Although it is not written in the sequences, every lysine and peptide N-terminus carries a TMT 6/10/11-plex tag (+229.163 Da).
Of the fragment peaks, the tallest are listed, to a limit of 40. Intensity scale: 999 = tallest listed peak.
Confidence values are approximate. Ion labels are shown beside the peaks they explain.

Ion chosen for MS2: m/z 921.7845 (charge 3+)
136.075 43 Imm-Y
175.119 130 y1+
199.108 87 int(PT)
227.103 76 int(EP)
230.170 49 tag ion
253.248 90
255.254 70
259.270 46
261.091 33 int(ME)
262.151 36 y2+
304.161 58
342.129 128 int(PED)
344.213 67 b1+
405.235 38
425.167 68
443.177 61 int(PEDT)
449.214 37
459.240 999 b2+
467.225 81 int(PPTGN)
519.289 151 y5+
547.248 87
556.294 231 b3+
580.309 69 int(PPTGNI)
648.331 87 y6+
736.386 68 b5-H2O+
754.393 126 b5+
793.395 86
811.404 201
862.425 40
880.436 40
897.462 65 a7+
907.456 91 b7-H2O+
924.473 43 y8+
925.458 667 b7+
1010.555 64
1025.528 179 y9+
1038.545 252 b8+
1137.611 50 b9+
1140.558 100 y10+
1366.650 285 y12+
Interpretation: NDPPTGNIVMEPEDTLYEGSISR (high)
Molecular formula: C115[13C]4H188N29[15N]O43S
Calculated monoisotopic mass: 2762.3272 Da
Precursor mass error: +1.6 ppm
Source protein: NAD(P)-binding domain-containing protein (KIW84_041239, A0A9D4X7J3)
Position in protein: 225-247

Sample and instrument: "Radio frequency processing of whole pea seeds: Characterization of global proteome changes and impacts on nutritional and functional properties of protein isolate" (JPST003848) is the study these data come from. Sample: Lathyrus oleraceus subsp. oleraceus. Protease used: trypsin. These spectra were measured on Q Exactive.